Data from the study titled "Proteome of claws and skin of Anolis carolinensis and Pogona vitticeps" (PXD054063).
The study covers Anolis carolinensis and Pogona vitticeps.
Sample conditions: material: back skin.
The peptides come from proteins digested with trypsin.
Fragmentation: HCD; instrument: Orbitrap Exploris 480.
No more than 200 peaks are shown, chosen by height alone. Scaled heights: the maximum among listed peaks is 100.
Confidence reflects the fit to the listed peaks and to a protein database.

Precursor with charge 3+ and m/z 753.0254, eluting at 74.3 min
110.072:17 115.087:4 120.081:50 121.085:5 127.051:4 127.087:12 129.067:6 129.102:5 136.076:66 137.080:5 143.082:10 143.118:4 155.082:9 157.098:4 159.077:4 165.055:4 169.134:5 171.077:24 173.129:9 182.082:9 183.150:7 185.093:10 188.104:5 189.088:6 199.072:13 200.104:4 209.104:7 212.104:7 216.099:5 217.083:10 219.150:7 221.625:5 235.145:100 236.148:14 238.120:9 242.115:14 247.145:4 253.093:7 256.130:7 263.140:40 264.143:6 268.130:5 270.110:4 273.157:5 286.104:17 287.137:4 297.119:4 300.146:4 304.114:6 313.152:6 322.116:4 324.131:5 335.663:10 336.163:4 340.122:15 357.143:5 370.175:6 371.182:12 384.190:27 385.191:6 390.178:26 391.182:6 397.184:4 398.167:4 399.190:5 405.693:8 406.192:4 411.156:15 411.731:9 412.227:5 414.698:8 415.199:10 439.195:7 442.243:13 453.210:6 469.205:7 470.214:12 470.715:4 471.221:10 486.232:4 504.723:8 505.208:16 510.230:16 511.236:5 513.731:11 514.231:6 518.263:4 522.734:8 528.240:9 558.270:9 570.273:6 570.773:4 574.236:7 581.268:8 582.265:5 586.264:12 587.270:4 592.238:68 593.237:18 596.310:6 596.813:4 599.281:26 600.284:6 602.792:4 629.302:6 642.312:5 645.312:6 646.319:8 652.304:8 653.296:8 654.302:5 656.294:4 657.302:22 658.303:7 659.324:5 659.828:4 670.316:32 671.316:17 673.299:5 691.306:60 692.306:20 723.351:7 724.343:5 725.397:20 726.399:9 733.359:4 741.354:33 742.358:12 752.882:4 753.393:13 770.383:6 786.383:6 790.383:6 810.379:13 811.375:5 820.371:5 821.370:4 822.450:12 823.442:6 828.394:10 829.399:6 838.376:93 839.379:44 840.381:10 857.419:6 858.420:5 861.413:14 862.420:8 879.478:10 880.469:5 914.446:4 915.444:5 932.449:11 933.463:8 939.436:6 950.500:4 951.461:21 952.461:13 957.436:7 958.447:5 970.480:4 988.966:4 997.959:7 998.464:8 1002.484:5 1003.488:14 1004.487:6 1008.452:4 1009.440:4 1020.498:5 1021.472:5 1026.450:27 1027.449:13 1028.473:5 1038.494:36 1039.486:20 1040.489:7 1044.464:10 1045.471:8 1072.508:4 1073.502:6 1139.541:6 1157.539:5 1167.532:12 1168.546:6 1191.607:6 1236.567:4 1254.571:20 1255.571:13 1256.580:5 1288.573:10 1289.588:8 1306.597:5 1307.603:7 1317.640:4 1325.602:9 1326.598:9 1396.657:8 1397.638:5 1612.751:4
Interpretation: YVPSAQSGAAASESLFVSDHAY (0.99)
Elemental formula: C100H145N25O35; Protein: Fructose-bisphosphate aldolase (ALDOA, A0A6J0U140); Protein's organism: Pogona vitticeps; Stretches of unproven order: Y1-V2, P3-A5, H20-A21
Interpreted peaks:
H immonium: 110.072
int. AA-CO: 115.087
F immonium: 120.081
F immonium isotope: 121.085
int. GA: 129.067
Y immonium: 136.076
Y immonium isotope: 137.080
int. AA: 143.082
int. PS-CO: 157.098
int. SA: 159.077
y1: 182.082
int. PS: 185.093
int. QS-CO: 188.104
int. SE-CO: 189.088
int. SE-H2O: 199.072
int. AQ: 200.104
int. HA: 209.104
int. QS: 216.099
int. SE: 217.083
int. FV-CO: 219.150
a2: 235.145
a2 isotope: 236.148
int. PSA-H2O: 238.120
int. FV: 247.145
int. DH: 253.093
int. PSA: 256.130
b2: 263.140
b2 isotope: 264.143
int. SES-H2O: 286.104
int. SAQ: 287.137
int. SES: 304.114
int. DHA: 324.131
int. PSAQ: 384.190
int. PSAQ isotope: 385.191
y3: 390.178
y3 isotope: 391.182
int. VSDH: 439.195
int. PSAQS: 471.221
y4: 505.208
b5: 518.263
int. PSAQSG: 528.240
y5: 592.238
y5 isotope: 593.237
b6: 646.319
y6-H2O: 673.299
y6: 691.306
y6 isotope: 692.306
b7: 733.359
b8: 790.383
y7-H2O: 820.371
y7-H2O isotope: 821.370
y7: 838.376
y7 isotope: 839.379
y7 2nd isotope: 840.381
b9: 861.413
b9 isotope: 862.420
b10-H2O: 914.446
b10-H2O isotope: 915.444
b10: 932.449
y8: 951.461
y8 isotope: 952.461
y20++: 997.959
y20++ isotope: 998.464
b11: 1003.488
b11 isotope: 1004.487
y9: 1038.494
b12-H2O: 1072.508
b12-NH3: 1073.502
y10: 1167.532
y11-H2O: 1236.567
y11: 1254.571
y11 isotope: 1255.571
y11 2nd isotope: 1256.580
b14: 1306.597
y12-H2O: 1307.603
y12: 1325.602
y12 isotope: 1326.598